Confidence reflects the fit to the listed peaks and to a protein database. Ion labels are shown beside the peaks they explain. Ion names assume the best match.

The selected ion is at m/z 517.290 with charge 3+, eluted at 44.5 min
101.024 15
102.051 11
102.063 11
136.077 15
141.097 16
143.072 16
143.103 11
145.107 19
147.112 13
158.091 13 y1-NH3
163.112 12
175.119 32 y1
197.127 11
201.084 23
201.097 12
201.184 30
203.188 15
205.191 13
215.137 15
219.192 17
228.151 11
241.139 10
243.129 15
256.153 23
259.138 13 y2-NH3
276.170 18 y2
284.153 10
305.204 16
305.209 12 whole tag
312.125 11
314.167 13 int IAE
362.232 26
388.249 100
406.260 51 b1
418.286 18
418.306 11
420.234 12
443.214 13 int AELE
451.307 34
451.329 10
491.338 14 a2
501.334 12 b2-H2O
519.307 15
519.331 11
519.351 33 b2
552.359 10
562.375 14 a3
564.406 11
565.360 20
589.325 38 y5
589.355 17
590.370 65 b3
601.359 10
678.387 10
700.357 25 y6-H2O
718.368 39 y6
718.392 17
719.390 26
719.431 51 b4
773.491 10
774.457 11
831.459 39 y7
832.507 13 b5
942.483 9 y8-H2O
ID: [+304.2054]-TIAELEAELTR
Confidence: 99%
PTMs: an iTRAQ 8-plex tag on the N-terminus; Calculated mass: 1548.8666 Da; Explained intensity: 41%; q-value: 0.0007; Residues whose order the peaks leave open: A7-L9

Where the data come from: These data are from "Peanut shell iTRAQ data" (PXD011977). Source organism: Arachis hypogaea. Conditions of this sample: run type: fraction series; material: shell; extract: high-pH reversed-phase peptide fraction; itraq channels: mixed treatment conditions. Protein cleavage by trypsin. Instrument used: TripleTOF 5600.